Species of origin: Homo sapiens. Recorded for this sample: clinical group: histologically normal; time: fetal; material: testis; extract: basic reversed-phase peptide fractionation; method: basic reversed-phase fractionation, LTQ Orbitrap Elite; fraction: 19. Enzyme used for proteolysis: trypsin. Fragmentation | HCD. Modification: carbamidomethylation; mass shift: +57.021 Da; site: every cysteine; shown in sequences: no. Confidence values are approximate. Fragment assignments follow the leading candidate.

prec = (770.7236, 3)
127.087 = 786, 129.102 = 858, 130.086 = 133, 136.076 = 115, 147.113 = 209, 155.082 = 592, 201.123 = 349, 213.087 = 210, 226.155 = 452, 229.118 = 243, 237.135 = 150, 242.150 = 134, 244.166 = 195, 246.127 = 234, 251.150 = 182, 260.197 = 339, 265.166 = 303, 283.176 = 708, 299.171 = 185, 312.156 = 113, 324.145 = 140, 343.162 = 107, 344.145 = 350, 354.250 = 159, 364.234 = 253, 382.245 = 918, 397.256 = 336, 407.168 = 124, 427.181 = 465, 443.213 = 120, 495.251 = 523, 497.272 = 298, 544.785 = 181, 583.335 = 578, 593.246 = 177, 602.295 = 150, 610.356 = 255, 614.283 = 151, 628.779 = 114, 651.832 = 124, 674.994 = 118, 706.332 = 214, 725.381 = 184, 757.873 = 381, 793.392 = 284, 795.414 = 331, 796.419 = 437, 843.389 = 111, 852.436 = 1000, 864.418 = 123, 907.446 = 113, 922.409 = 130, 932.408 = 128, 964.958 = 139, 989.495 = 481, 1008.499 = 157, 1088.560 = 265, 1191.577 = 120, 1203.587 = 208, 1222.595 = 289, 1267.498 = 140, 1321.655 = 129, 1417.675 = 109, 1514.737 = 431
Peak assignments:
147.113  y1
260.197  y2
397.256  y3
583.335  y4
795.414  y6
852.436  y7
989.495  y8
495.251  y8++
1088.560  y9
544.785  y9++
1203.587  y10
602.295  y10++
651.832  y11++
1417.675  y12
1514.737  y13
757.873  y13++
793.392  y14++
907.446  y16++
964.958  y17++
155.082  b2
283.176  b3
382.245  b4
497.272  b5
610.356  b6
725.381  b7
796.419  b8
1008.499  b10
1222.595  b12
1321.655  b13
864.418  b17++
129.102  y1-H2O
130.086  y1-NH3
265.166  b3-H2O
364.234  b4-H2O
127.087  a2
354.250  a4
201.123  DI-CO internal
213.087  PD internal
226.155  PK internal
229.118  DI internal
237.135  VH internal
251.150  HL internal
312.156  PDV internal
324.145  WH internal
344.145  DID internal
407.168  HGPD internal
427.181  PDVD internal
443.213  VDID internal
Top hit: GPKVDIDAPDVDVHGPDWHLK (confidence 0.70) / GPKVDIN(deam)APDVDVHGPDWHLK (confidence 0.20)
Different peptides fit this precursor.